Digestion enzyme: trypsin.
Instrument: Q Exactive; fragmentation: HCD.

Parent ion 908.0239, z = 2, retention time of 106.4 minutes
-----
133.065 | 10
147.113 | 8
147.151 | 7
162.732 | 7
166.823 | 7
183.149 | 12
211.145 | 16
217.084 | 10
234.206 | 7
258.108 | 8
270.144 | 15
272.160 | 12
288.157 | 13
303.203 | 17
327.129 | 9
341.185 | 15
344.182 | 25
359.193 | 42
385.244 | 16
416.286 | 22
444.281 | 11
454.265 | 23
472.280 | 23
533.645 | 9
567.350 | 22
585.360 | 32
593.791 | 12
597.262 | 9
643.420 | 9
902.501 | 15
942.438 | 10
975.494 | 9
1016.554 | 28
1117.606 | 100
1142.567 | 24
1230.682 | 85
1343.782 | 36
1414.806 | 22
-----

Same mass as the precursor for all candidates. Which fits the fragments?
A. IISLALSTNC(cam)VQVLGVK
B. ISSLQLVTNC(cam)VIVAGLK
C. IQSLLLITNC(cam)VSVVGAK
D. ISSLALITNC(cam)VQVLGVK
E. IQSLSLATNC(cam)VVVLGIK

Answer: D

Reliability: confident
Fragment annotation:
147.113,y1
270.144,b3-H2O
272.160,internal-SLA
288.157,b3
303.203,y3
359.193,internal-SSLA
385.244,internal-SLAL
416.286,y4
444.281,a5
454.265,b5-H2O
472.280,b5
567.350,b6-H2O
585.360,b6
643.420,y6
902.501,y8
1016.554,y9
1117.606,y10
1230.682,y11
1343.782,y12
1414.806,y13